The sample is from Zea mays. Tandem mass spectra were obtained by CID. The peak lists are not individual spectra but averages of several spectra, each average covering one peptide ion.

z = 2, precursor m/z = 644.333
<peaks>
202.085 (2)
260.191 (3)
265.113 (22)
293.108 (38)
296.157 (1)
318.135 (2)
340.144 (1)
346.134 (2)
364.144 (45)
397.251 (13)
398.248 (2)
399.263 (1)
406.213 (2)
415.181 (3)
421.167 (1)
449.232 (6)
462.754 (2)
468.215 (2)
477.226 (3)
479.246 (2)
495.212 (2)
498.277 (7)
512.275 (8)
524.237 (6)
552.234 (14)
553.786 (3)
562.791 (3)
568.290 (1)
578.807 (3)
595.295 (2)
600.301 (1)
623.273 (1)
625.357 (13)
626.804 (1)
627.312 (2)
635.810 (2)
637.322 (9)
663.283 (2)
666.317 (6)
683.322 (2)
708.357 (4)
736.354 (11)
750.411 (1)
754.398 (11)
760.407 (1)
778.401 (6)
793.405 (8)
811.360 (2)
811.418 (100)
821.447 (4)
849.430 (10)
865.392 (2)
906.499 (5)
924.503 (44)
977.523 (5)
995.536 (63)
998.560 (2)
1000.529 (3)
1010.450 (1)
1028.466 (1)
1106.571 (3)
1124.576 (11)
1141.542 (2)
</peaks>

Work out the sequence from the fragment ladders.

The precursor, m/z 644.333 with charge state 2+, has neutral mass 1286.651 Da.

y series, read from the C-terminus, beginning at water plus a proton (19.018):
y2 260.191: +241.173 = a gap (could be K + L/I, in either order)
y3 397.251: +137.060 = H
y4 512.275: +115.024 = D
y5 625.357: +113.082 = L/I
y6 754.398: +129.041 = E
y7 811.418: +57.020 = G
y8 924.503: +113.085 = L/I
y9 995.536: +71.033 = A
y10 1124.576: +129.040 = E
Going from the last y ion to the whole peptide (MH+): 163.08 = Y

b series, N-terminal residue first, counted from a proton (1.007):
b2 293.108: +292.101 = a gap (could be E + Y, in either order)
b3 364.144: +71.036 = A
b4 477.226: +113.082 = L/I
b6 663.283: +186.057 = a gap (could be A + D, or E + G, in either order)
b? 1141.542: +478.259 = a gap that this step does not resolve
Last b -> MH+ - H2O (whole peptide): 128.11 = K

From b 1141.542, y 260.191 and the neutral mass: 113.07 = L/I

The matched peptide reads YEAIGELDHIK and has a calculated mass of 1286.651 Da. Note that the steps do not separate L from I.

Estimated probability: 0.99
Interpreted peaks:
260.19 → y(2)
397.25 → y(3)
512.28 → y(4)
625.36 → y(5)
754.40 → y(6)
811.42 → y(7)
406.21 → y(7)++
924.50 → y(8)
462.75 → y(8)++
995.54 → y(9)
498.28 → y(9)++
1124.58 → y(10)
562.79 → y(10)++
293.11 → b(2)
364.14 → b(3)
477.23 → b(4)
663.28 → b(6)
1141.54 → b(10)
793.41 → y(7)-H2O
906.50 → y(8)-H2O
977.52 → y(9)-H2O
1106.57 → y(10)-H2O
553.79 → y(10)-H2O++
346.13 → b(3)-H2O
1010.45 → b(9)-H2O
265.11 → a(2)
449.23 → a(4)
635.81 → precursor-NH3++
415.18 → int GELD
479.25 → int LDHI
495.21 → int ELDH
398.25 → y(3) isotope